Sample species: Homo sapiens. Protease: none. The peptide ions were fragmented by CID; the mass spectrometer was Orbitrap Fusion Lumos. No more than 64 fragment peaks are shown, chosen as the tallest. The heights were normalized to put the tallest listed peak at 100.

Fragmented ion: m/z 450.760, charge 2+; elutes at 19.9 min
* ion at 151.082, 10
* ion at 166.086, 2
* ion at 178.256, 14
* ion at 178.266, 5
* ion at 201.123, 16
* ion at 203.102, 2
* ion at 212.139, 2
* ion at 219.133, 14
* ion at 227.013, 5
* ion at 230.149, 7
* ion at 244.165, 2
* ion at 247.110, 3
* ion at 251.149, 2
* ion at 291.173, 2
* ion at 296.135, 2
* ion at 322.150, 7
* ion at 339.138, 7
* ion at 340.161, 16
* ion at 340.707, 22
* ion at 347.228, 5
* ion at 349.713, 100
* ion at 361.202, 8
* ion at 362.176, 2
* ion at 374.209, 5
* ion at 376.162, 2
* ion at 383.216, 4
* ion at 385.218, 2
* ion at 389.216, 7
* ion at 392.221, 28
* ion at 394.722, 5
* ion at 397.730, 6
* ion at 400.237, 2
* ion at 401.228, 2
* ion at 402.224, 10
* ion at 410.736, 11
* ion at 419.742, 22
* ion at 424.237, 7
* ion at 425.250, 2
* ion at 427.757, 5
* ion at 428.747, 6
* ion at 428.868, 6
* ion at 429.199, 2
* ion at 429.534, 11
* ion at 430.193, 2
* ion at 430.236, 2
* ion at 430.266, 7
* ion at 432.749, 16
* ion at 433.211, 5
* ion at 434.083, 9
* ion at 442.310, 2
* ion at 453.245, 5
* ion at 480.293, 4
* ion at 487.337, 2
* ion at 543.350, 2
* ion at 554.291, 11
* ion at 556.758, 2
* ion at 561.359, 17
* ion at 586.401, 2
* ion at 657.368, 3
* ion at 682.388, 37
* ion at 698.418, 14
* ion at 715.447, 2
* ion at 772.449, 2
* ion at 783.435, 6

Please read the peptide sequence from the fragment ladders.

Taking the precursor at m/z 450.760 with its charge of 2+, we get a neutral mass of 899.505 Da.

y-ion series, C-terminus onward, starting at 19.018 (water plus a proton):
y2 219.133: +200.115 = a gap, perhaps L/I + S, or T + V
y3 347.228: +128.095 = K
y5 561.359: +214.131 = a gap, perhaps L/I + T
y6 698.418: +137.059 = H
Step from the last y ion to MH+: 202.09 = a gap, perhaps A + M, or C + V, or T + T

Reading the b ions from the N-terminus, with a proton (1.007) as the start:
b2 203.102: +202.095 = a gap, perhaps A + M, or C + V, or T + T
b3 340.161: +137.059 = H
b4 453.245: +113.084 = L/I
b5 554.291: +101.046 = T
b6 682.388: +128.097 = K
b7 783.435: +101.047 = T
Interval from the last b ion to the full peptide (MH+ less H2O): 99.07 = V

These singly charged ions give only part of the sequence: [202.095 Da]HLTKTV. L stands for leucine or isoleucine, which have the same mass.

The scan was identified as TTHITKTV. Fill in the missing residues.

- TT: calculated 202.095, observed 202.095
Whole peptide: calculated 899.508 Da, measured 899.505.

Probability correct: 99%
Fragment ions:
y(6)^2 349.713
b(6) 682.388
b(7)^2 392.221
y(6)-H2O^2 340.707
y(5) 561.359
b(3) 340.161
y(2)-H2O 201.123
y(2) 219.133
y(6) 698.418
b(5) 554.291
b(3)-H2O 322.150
int. TK 230.149
y(4)-H2O 430.266
b(7) 783.435
b(4) 453.245
y(3) 347.228
int. HITK 480.293
b(7)-H2O^2 383.216
int. HI 251.149
b(2) 203.102
y(5)-H2O 543.350
a(4) 425.250
int. TK-H2O 212.139
y(7)^2 400.237